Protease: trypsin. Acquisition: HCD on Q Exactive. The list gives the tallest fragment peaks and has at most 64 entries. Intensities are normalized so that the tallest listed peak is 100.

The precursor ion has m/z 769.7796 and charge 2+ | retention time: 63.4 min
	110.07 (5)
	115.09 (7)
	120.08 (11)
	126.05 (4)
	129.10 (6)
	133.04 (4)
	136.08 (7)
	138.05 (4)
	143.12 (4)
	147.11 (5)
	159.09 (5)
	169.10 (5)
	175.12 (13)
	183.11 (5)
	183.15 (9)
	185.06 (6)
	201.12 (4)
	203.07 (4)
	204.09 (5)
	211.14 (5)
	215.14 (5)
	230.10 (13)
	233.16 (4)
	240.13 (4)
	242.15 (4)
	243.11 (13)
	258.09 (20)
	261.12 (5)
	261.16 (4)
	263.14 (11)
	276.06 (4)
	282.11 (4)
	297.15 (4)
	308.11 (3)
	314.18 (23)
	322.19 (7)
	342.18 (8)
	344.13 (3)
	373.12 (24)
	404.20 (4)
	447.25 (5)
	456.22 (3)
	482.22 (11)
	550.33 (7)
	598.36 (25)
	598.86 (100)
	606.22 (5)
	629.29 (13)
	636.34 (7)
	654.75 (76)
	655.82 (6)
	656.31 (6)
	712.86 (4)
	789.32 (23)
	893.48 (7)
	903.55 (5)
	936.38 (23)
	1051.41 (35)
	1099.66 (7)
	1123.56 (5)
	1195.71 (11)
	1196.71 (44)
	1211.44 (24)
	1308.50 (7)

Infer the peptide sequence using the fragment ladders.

The precursor ion (m/z 769.7796, charge 2+) has a neutral mass of 1537.545 Da.

Start at 19.018 (water plus a proton) and follow the y series from the C-terminus:
y1 175.12: +156.10 = R
y2 322.19: +147.07 = F
y3 482.22: +160.03 = C(+57.02)
y4 629.29: +147.07 = F
y5 789.32: +160.03 = C(+57.02)
y6 936.38: +147.06 = F
y7 1051.41: +115.03 = D
y8 1211.44: +160.03 = C(+57.02)
y9 1308.50: +97.06 = P
Intact peptide (MH+) less the final y ion: 230.05 = a gap consistent with D + D

These steps get as far as <gap 230.05>PC[Carbamidomethyl]DFC[Carbamidomethyl]FC[Carbamidomethyl]FR, leaving the gaps open.

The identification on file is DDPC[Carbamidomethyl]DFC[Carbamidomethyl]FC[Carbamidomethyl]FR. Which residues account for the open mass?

- DD: calculated 230.054, observed 230.05
The whole peptide comes to 1537.542 Da, against 1537.545 measured.

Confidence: high
Matched peaks: imm F = 120.08, imm C(cam) = 133.04, y1+ = 175.12, a2+ = 203.07, y2+ = 322.19, int DPC[Carbamidomethyl] = 373.12, y3+ = 482.22, y8++ = 606.22, y4+ = 629.29, y9++ = 654.75, y5+ = 789.32, y6+ = 936.38, y7+ = 1051.41, y8+ = 1211.44, y9+ = 1308.50